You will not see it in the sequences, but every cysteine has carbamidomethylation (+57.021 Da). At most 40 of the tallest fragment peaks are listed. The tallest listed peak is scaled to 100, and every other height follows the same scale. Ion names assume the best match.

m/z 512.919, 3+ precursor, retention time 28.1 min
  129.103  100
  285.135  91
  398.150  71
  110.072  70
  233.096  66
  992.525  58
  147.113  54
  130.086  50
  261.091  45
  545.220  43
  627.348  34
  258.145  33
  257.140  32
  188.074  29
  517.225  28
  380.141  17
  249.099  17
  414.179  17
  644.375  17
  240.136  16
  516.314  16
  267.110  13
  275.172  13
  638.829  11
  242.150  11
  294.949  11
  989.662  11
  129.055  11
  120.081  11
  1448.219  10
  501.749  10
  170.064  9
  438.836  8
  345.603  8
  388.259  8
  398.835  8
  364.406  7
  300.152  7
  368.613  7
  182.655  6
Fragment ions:
mz,ion
110.072,H immonium
120.081,F immonium
129.103,y1-H2O+
130.086,y1-NH3+
147.113,y1+
233.096,a2+
242.150,internal-QL
249.099,internal-EH-H2O
257.140,internal-HF-CO
258.145,y2-NH3+
261.091,b2+
267.110,internal-EH
275.172,y2+
285.135,internal-HF
380.141,b3-H2O+
388.259,y3+
398.150,b3+
414.179,internal-EHF
516.314,y4+
517.225,a4+
545.220,b4+
627.348,y5-NH3+
638.829,y10++
644.375,y5+
992.525,y8+
What it could be:
#1 MEHFPNHQQLQK [99%]
PTMs: none
Formula: C67H101N21O19S
Explained intensity: 85%
Protein match: Protein zyg-11 homolog B (ZYG11B, Q9C0D3)
Protein positions: 415-426
Species: Homo sapiens
Order not fixed by the main ion series: M1-E2, P5-H7

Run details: Sample organism: Homo sapiens. The method of fragmentation was HCD.